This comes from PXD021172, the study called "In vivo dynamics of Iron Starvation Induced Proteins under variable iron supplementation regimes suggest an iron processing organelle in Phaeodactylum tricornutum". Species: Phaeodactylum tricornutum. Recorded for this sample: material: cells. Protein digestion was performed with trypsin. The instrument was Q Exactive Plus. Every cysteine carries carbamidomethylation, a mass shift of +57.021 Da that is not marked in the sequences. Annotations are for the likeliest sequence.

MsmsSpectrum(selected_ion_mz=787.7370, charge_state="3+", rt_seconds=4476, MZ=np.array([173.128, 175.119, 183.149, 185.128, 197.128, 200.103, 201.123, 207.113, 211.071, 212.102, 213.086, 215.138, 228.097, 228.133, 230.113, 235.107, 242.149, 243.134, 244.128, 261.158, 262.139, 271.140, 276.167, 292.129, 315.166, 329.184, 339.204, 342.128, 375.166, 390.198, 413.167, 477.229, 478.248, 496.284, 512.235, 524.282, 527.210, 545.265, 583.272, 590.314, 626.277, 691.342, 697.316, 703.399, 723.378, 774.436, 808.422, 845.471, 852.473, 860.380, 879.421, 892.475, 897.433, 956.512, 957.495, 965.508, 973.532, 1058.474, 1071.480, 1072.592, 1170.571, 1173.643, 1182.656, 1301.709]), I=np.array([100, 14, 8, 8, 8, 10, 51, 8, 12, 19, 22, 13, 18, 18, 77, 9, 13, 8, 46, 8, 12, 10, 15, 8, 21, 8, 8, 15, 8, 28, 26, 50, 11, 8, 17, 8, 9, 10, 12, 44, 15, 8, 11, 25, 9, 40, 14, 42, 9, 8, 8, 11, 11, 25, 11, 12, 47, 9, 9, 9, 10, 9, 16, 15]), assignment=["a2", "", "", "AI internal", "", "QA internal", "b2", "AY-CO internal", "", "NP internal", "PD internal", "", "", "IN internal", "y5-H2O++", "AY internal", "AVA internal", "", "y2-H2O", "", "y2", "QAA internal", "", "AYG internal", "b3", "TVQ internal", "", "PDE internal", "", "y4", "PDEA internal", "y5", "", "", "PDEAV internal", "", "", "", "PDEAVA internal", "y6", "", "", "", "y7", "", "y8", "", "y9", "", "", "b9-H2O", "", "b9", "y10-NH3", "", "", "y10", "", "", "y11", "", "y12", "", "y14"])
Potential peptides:
1. SINPDEAVAYGATVQAAILSGADK	0.99
Modifications: none
Molecular formula: C102H165N27O37
Monoisotopic mass: 2360.1860 Da
Backbone bonds with an ion: 14 of 23
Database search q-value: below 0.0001
Source protein: Protein heat shock protein Hsp70 (HSP70A, B7FQ84)
Position in protein: 363-386